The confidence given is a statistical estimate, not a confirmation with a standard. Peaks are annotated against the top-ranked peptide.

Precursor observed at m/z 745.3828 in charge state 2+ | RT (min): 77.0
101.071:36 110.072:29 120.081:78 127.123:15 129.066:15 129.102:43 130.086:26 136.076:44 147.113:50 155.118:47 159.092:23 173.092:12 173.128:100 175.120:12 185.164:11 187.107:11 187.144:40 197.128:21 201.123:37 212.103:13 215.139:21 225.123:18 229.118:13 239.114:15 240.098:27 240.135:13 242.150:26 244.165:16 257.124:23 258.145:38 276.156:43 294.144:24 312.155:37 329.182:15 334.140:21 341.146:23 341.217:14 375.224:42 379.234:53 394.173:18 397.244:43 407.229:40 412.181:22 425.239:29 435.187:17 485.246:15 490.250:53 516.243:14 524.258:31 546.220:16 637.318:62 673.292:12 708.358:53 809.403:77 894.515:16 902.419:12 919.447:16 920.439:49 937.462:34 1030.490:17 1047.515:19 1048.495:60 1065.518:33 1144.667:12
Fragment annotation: y1 (147.113), y2 (276.156), y3 (375.224), y4 (490.250), y5 (637.318), y6 (708.358), y7 (809.403), y8 (937.462), y9 (1065.518), b2 (225.123), b3 (312.155), b4 (425.239), y1-H2O (129.102), y1-NH3 (130.086), y2-H2O (258.145), y8-H2O (919.447), y8-NH3 (920.439), y9-H2O (1047.515), y9-NH3 (1048.495), y9-H2O 2+ (524.258), b3-H2O (294.144), b4-H2O (407.229), a2 (197.128), a4 (397.244), internal TA (173.092), internal IS-CO (173.128), internal IS (201.123), internal VE (229.118), internal IQ (242.150), internal QQ (257.124), internal SIQ (329.182), internal AFD (334.140), internal TAFD (435.187), imm(Q) (101.071), imm(F) (120.081)
Possible identities:
1. (-17.03)-QISIQQTAFDVEK, 0.99
PTMs: cyclisation to pyroglutamate on the N-terminus
Elemental formula: C66H104N16O23
Mass error: +3.4 ppm
Explained intensity: 69%
Cleavages seen: 11 of 12
Observed mass: 1488.751 Da
Order not shown by the fragments: Q1-I2

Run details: Origin (species): Drosophila melanogaster. Proteins were proteolysed with trypsin. Data were collected with HCD fragmentation on Q Exactive.